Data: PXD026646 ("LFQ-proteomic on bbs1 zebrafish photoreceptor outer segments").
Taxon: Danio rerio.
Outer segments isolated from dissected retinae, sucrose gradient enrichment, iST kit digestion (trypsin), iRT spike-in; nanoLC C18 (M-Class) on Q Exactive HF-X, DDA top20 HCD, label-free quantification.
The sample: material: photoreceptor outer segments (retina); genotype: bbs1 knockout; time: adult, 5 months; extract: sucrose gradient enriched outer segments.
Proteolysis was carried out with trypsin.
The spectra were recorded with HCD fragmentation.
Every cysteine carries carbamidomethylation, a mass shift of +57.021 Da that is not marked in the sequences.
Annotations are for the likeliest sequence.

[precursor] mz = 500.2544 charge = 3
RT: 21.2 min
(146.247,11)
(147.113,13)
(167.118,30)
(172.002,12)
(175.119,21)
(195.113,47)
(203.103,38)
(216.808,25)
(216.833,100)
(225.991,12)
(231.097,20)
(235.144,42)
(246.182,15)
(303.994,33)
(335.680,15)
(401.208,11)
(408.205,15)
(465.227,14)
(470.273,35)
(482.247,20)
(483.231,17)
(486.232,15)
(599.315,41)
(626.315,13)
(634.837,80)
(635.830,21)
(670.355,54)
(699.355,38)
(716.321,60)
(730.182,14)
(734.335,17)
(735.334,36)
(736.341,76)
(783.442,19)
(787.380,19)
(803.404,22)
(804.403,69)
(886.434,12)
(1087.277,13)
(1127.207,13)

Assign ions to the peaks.
y1 +K at 147.113 | y2 +V at 246.182 | y4 +SH at 470.273 | y5 +E at 599.315 | y6 +A at 670.355 | y6^2 at 335.680 | y7 +L at 783.442 | y11^2 at 634.837 | y12^2 +E at 699.355 | b2 +TE at 231.097 | b6 at 716.321 | y11-NH3^2 at 626.315 | a2 at 203.103 | int(EERA) at 486.232

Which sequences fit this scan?
TEERAELAESHVK
Probability: 0.99

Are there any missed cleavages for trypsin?
1 left uncut: after R4.

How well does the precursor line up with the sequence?
The calculated m/z is 500.2547, so the error is -0.6 ppm.